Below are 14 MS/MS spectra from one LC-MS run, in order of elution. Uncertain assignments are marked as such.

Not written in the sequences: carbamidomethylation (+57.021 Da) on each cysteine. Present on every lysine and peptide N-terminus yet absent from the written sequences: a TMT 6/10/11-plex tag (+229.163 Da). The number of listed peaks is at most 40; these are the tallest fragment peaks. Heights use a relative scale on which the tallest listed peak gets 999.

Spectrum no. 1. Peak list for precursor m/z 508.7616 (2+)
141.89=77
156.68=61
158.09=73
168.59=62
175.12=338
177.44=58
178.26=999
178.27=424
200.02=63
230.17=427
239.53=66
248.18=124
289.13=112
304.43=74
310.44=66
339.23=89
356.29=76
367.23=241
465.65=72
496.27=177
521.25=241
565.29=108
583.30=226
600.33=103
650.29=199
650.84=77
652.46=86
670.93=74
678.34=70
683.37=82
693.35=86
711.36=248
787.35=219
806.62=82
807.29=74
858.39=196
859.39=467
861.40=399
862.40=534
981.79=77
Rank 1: no confident match
Measured neutral mass: 1015.509 Da

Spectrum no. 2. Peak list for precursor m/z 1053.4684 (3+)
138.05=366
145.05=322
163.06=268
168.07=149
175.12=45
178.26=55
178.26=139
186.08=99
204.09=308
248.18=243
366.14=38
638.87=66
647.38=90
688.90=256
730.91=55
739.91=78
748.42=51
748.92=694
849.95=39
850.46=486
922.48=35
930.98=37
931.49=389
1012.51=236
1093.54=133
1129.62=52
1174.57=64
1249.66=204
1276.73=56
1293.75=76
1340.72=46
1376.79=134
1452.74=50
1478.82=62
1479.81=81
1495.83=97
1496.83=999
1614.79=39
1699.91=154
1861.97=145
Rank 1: unknown
Measured neutral mass: 3157.383 Da

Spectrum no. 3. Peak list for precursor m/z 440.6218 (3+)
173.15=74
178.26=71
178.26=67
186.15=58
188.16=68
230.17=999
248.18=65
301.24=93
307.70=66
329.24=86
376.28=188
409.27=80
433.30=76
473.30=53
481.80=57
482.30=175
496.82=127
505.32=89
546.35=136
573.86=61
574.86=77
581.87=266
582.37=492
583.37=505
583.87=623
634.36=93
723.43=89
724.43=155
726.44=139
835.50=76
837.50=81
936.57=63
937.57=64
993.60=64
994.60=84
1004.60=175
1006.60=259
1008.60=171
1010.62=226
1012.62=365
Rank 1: unknown
Measured neutral mass: 1318.844 Da

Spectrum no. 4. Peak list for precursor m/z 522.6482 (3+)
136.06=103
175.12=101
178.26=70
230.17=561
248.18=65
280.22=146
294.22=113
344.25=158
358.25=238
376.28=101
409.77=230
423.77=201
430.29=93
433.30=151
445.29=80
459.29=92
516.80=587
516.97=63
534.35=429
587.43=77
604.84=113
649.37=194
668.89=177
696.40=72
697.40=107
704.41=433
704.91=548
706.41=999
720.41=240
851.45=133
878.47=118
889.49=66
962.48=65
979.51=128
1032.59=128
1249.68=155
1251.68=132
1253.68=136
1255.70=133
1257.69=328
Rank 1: KQMADTGK (99%)
Formula: C59[13C]12H123N14[15N]3O19S
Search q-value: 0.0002
Measured neutral mass: 1564.923 Da
Fragment annotation: 230.17 -> whole tag | 294.22 -> b1(2+) | 358.25 -> b2(2+) | 376.28 -> y1 | 423.77 -> b3(2+) | 433.30 -> y2 | 459.29 -> b4(2+) | 516.80 -> b5(2+) | 516.97 -> prec-NH3(3+) | 534.35 -> y3 | 587.43 -> b1 | 649.37 -> y4 | 720.41 -> y5 | 851.45 -> y6 | 962.48 -> y7-NH3 | 979.51 -> y7 | 1032.59 -> b5

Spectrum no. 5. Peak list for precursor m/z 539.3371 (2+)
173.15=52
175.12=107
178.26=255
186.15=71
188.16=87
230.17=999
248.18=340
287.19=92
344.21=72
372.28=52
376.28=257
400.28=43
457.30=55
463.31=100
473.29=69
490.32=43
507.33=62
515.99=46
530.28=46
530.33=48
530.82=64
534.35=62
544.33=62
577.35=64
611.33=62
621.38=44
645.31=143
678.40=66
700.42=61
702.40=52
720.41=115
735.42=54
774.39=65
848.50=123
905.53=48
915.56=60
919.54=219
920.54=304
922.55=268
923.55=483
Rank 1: LGGSSAK (80%)
Measured neutral mass: 1076.660 Da
Fragment annotation: 230.17 -> whole tag | 372.28 -> a2 | 376.28 -> y1 | 400.28 -> b2 | 457.30 -> b3 | 530.33 -> prec-H2O(2+) | 530.82 -> prec-NH3(2+) | 534.35 -> y3 | 544.33 -> b4 | 621.38 -> y4 | 678.40 -> y5 | 702.40 -> b6 | 735.42 -> y6

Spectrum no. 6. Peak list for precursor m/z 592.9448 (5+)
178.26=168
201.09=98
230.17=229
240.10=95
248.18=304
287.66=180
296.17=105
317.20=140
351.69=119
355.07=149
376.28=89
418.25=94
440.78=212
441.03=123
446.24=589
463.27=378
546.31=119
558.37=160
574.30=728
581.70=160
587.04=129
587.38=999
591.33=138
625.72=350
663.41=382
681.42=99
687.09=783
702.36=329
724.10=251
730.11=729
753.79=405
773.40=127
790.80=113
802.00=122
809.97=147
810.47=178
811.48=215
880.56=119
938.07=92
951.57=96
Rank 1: not identified
Measured neutral mass: 2959.688 Da

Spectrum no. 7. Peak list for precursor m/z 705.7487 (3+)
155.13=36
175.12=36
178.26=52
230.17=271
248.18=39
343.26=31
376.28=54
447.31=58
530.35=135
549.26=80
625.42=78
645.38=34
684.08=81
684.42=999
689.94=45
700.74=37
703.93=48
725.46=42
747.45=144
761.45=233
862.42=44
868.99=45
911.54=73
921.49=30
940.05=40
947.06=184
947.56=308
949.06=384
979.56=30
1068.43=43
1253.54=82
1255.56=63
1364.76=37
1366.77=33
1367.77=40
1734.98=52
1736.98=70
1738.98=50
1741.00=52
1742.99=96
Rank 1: EKGKFEDM(+15.99)AK (90%)
Formula: C83[13C]16H163N17[15N]4O26S
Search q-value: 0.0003
Measured neutral mass: 2114.224 Da
Fragment annotation: 230.17 -> whole tag | 376.28 -> y1 | 447.31 -> y2 | 530.35 -> y3-CH4SO | 645.38 -> y4-CH4SO | 684.42 -> prec-CH4SO(3+) | 703.93 -> b6(2+) | 761.45 -> b7(2+) | 921.49 -> y6-CH4SO | 1738.98 -> y9-H2O

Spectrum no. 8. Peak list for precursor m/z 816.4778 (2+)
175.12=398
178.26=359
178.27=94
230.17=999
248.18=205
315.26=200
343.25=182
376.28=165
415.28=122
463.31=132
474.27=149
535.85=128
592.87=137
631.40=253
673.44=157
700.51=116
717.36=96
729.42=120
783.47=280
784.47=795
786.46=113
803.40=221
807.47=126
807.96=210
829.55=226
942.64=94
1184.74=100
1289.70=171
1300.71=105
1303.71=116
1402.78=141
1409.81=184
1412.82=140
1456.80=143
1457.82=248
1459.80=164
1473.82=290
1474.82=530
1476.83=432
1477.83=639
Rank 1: IKEIQNTGDR (99%)
Formula: C64[13C]8H124N18[15N]2O22
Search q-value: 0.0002
Taxon: Cricetulus griseus
Measured neutral mass: 1630.941 Da
Fragment annotation: 175.12 -> y1 | 230.17 -> whole tag | 315.26 -> a1 | 343.25 -> b1 | 535.85 -> b5(2+) | 592.87 -> b6(2+) | 700.51 -> b2 | 729.42 -> b9(2+) | 803.40 -> y7 | 807.47 -> prec-H2O(2+) | 807.96 -> prec-NH3(2+) | 829.55 -> b3 | 942.64 -> b4 | 1184.74 -> b6 | 1289.70 -> y9

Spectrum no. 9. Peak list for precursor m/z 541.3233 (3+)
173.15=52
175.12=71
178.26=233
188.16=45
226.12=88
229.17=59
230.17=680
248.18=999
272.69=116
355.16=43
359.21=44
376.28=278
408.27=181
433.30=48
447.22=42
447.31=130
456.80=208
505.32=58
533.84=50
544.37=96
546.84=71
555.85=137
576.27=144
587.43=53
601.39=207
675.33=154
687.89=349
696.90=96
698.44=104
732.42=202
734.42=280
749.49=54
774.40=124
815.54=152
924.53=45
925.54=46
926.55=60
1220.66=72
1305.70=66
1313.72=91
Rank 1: unidentified
Measured neutral mass: 1620.948 Da

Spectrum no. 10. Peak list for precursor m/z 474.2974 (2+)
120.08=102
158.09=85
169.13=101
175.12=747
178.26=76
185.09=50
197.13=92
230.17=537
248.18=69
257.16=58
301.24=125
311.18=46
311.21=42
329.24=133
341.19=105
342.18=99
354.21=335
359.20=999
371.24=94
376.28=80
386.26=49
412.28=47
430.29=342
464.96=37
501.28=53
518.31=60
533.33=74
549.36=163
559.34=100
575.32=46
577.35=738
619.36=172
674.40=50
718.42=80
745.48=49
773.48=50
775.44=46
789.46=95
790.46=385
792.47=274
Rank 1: no confident match
Measured neutral mass: 946.580 Da

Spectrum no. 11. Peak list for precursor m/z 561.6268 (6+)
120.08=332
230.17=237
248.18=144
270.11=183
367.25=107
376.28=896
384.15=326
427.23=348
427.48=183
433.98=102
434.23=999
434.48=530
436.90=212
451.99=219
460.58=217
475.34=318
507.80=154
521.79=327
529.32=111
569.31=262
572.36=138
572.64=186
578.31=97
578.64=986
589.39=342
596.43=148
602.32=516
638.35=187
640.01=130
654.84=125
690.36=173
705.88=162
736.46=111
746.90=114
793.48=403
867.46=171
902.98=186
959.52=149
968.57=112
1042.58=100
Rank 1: no peptide assigned
Measured neutral mass: 3363.717 Da

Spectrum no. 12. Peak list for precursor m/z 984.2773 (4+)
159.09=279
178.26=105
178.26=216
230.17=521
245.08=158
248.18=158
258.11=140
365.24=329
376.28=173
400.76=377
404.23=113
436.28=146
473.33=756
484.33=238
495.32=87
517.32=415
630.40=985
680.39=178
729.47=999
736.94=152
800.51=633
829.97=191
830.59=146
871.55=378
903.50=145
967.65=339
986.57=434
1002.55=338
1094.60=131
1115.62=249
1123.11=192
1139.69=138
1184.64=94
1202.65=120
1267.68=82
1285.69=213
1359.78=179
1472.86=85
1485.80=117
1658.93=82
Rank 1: SSIIVAADESTISWGPSPTFGELGYGDHKPK (99%)
Formula: C170[13C]12H280N39[15N]3O54
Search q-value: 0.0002
Measured neutral mass: 3933.080 Da
Fragment annotation: 159.09 -> imm W | 230.17 -> whole tag | 245.08 -> internal DE | 258.11 -> internal AAD | 376.28 -> y1 | 404.23 -> b2 | 473.33 -> y2 | 484.33 -> y4(2+) | 495.32 -> internal HK | 517.32 -> b3 | 630.40 -> b4 | 680.39 -> y8(2+) | 729.47 -> b5 | 736.94 -> y9(2+) | 800.51 -> b6 | 829.97 -> y11(2+) | 830.59 -> y3 | 871.55 -> b7 | 903.50 -> y12(2+) | 967.65 -> y4 | 986.57 -> b8 | 1002.55 -> y14(2+) | 1094.60 -> y16(2+) | 1115.62 -> b9 | 1123.11 -> y17(2+) | 1139.69 -> y6 | 1184.64 -> b10-H2O | 1202.65 -> b10 | 1285.69 -> b11-H2O | 1359.78 -> y8 | 1472.86 -> y9 | 1485.80 -> b13-H2O | 1658.93 -> y11

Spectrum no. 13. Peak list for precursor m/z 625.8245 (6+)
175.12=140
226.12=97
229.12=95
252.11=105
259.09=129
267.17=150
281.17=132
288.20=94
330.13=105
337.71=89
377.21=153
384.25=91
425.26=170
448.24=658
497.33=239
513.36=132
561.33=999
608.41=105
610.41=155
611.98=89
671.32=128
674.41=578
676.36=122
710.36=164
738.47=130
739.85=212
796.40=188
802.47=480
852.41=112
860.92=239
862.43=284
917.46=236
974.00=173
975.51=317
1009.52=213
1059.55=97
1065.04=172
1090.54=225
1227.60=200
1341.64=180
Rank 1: M(+15.99)ALIQMGSVEEAVQALIELHNHDLGENHHLR (99%)
Formula: C158[13C]4H262N47[15N]O50S2
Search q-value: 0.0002
Measured neutral mass: 3748.903 Da
Fragment annotation: 175.12 -> y1 | 229.12 -> internal VE | 252.11 -> internal HN | 259.09 -> internal EE | 288.20 -> y2 | 330.13 -> internal EEA | 377.21 -> b1 | 384.25 -> b2-CH4SO | 425.26 -> y3 | 448.24 -> b2 | 497.33 -> b3-CH4SO | 561.33 -> b3 | 610.41 -> b4-CH4SO | 611.98 -> y15(3+) | 671.32 -> y11(2+) | 674.41 -> b4 | 676.36 -> y5 | 738.47 -> b5-CH4SO | 739.85 -> y12(2+) | 796.40 -> y13(2+) | 802.47 -> b5 | 852.41 -> y14-NH3(2+) | 860.92 -> y14(2+) | 862.43 -> y7 | 917.46 -> y15(2+) | 974.00 -> y16(2+) | 975.51 -> y8 | 1009.52 -> y17(2+) | 1059.55 -> b8-H2O | 1065.04 -> y18-NH3(2+) | 1090.54 -> y9 | 1227.60 -> y10 | 1341.64 -> y11

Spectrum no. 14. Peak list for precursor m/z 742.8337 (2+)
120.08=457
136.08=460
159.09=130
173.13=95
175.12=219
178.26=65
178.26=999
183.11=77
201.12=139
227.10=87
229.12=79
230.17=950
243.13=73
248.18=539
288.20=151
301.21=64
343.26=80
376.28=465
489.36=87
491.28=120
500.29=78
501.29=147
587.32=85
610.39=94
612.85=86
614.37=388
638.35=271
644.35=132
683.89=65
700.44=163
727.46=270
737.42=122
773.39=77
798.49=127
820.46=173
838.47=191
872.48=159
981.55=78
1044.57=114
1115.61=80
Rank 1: no reliable match
Measured neutral mass: 1483.653 Da

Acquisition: Material from Cricetulus griseus was analysed. RIPA lysis, DTT/iodoacetamide, SP3 cleanup, on-bead trypsin digestion, TMT10plex labelling, pooling, basic reversed-phase fractionation into 24 fractions; nanoLC C18 90 min gradient, Orbitrap Fusion Lumos, data-dependent top-15 HCD MS2. Sample conditions: tmt channels: CHO-K1-IgG cells, CHL-YN-IgG cells, lung tissue (triplicates); fraction: 12. Protease for the digest: trypsin. Spectra from Orbitrap Fusion Lumos, fragmentation method HCD.